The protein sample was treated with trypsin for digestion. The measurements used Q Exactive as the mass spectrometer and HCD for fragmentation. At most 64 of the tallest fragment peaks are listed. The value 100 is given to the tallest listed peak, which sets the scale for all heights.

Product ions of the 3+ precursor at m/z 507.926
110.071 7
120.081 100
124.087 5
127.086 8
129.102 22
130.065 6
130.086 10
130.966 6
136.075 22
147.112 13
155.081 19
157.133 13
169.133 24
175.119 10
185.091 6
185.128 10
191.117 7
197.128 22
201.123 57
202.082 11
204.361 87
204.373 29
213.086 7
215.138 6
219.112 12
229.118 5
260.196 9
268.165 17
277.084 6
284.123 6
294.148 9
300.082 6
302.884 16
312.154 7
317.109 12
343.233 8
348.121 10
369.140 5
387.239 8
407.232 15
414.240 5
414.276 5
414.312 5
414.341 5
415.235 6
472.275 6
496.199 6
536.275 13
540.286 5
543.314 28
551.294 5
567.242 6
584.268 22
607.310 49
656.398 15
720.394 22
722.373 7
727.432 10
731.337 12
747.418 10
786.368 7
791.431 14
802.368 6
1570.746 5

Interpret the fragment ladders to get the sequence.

In neutral form, the 3+ precursor at m/z 507.926 has a mass of 1520.756 Da.

y ions, from the C-terminus, starting at water plus a proton (19.018):
y1 147.112: +128.094 = K
y2 260.196: +113.084 = L/I
y3 407.232: +147.036 = M(+15.99)
y4 536.275: +129.043 = E
y5 607.310: +71.035 = A
y6 720.394: +113.084 = L/I
y7 791.431: +71.037 = A
Subtract the last y ion from the whole peptide (MH+): 730.33 = a gap, left open

Starting from a proton (1.007), the b series reads from the N-terminus:
b2 202.082: +201.075 = possibly N + S (order not shown)
b3 317.109: +115.027 = D
b? 584.268: +267.159 = a gap, left open
b? 731.337: +147.069 = F
b? 802.368: +71.031 = A

That gives (201.075 Da)D(267.159 Da)FALAEM(+15.99)LK; these steps do not settle the rest. I and L are not distinguished.

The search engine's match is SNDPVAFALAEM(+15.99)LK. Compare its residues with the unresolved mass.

SN accounts for the 201.075 gap (calc. 201.075).
PVA accounts for the 267.159 gap (calc. 267.158).
Total: 1520.754 Da calculated, 1520.756 Da from the precursor.

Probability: 99%
Fragment annotation: 147.112 [y1 +K], 260.196 [y2 +L], 407.232 [y3 +M(+15.99)], 536.275 [y4 +E], 607.310 [y5 +A], 720.394 [y6 +L], 791.431 [y7 +A], 202.082 [b2 +SN], 317.109 [b3 +D], 584.268 [b6 +PVA], 731.337 [b7 +F], 802.368 [b8 +A], 129.102 [y1-H2O], 130.086 [y1-NH3], 343.233 [y3-CH4SO], 472.275 [y4-CH4SO], 543.314 [y5-CH4SO], 656.398 [y6-CH4SO], 727.432 [y7-CH4SO], 300.082 [b3-NH3], 496.199 [b5-NH3], 567.242 [b6-NH3], 268.165 [internal-PVA], 312.154 [internal-DPV], 348.121 [internal-AEM(+15.99)], 415.235 [internal-PVAF], 120.081 [imm(F)]